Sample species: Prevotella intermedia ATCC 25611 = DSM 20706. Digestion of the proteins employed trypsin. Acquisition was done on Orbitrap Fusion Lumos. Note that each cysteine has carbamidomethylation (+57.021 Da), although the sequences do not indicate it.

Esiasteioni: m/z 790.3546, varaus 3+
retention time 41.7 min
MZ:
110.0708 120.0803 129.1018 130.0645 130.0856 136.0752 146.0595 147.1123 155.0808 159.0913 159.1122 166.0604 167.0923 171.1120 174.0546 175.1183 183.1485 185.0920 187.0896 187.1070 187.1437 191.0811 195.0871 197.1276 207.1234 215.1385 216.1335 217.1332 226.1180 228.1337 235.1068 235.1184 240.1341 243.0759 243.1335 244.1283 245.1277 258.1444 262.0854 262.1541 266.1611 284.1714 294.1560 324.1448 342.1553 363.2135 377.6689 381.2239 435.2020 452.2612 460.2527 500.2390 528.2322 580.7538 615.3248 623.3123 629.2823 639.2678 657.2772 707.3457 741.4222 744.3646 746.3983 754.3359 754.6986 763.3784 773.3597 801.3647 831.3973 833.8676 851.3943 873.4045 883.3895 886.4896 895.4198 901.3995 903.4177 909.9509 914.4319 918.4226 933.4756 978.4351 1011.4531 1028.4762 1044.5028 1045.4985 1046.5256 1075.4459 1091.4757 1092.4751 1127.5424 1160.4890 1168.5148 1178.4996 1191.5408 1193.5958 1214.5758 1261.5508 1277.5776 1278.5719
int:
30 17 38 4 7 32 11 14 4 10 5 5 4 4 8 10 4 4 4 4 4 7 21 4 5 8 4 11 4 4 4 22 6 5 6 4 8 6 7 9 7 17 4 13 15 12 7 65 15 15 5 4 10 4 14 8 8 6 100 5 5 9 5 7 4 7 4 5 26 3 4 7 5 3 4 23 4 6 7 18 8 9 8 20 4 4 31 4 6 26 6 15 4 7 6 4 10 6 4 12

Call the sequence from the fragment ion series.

The precursor ion at m/z 790.3546 carries charge 3+, so its neutral mass is 2368.042 Da.

y series read C-terminus first; origin at water plus a proton (19.018):
y1 147.1123: +128.0945 = K
y2 284.1714: +137.0591 = H
y3 381.2239: +97.0525 = P
y4 452.2612: +71.0373 = A
y5 615.3248: +163.0636 = Y
y6 744.3646: +129.0398 = E
y7 831.3973: +87.0327 = S
y8 978.4351: +147.0378 = M(+15.99)
y9 1092.4751: +114.0400 = N
y10 1191.5408: +99.0657 = V
y11 1278.5719: +87.0311 = S
Remaining mass between the last y ion and MH+: 1090.48 = a gap (residues unknown)

b ions: N-terminus first, starting mass one proton (1.007):
b2 195.0871: +194.0798 = a gap, perhaps G + H
b3 342.1553: +147.0682 = F
b4 528.2322: +186.0769 = W
b5 657.2772: +129.0450 = E
b6 754.3359: +97.0587 = P
b7 901.3995: +147.0636 = F
b8 1091.4757: +190.0762 = W(+3.99)
b9 1178.4996: +87.0239 = S
b10 1277.5776: +99.0780 = V

Partial sequence: [194.0798]FWEPFW[+3.9949]SVNM[+15.9949]SEYAPHK.

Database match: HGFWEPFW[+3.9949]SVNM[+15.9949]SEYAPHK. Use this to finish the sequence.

The gap of 194.0798 is HG, calculated 194.080.
The peptide's calculated mass is 2368.037 Da.

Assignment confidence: 90%
Assigned peaks:
mz,ion
110.0708,immonium H
120.0803,immonium F
129.1018,y1-H2O+
130.0856,y1-NH3+
136.0752,immonium Y
147.1123,y1+
159.0913,immonium W
159.1122,int. SV-CO
167.0923,a2+
187.1070,int. SV
195.0871,b2+
207.1234,int. PH-CO
217.1332,int. PF-CO
235.1068,int. YA
235.1184,int. PH
245.1277,int. PF
262.0854,int. NM[+15.9949]
266.1611,y2-H2O+
284.1714,y2+
324.1448,b3-H2O+
342.1553,b3+
363.2135,y3-H2O+
377.6689,b6++
381.2239,y3+
435.2020,int. PFW[+3.9949]
452.2612,y4+
500.2390,a4+
528.2322,b4+
580.7538,b9-H2O++
615.3248,y5+
629.2823,a5+
639.2678,b5-H2O+
657.2772,b5+
744.3646,y6+
754.3359,b6+
831.3973,y7+
873.4045,a7+
883.3895,b7-H2O+
901.3995,b7+
914.4319,y8-CH4SO+
978.4351,y8+
1028.4762,y9-CH4SO+
1075.4459,y9-NH3+
1091.4757,b8+
1092.4751,y9+
1127.5424,y10-CH4SO+
1160.4890,b9-H2O+
1178.4996,b9+
1191.5408,y10+
1214.5758,y11-CH4SO+
1261.5508,y11-NH3+
1277.5776,b10+
1278.5719,y11+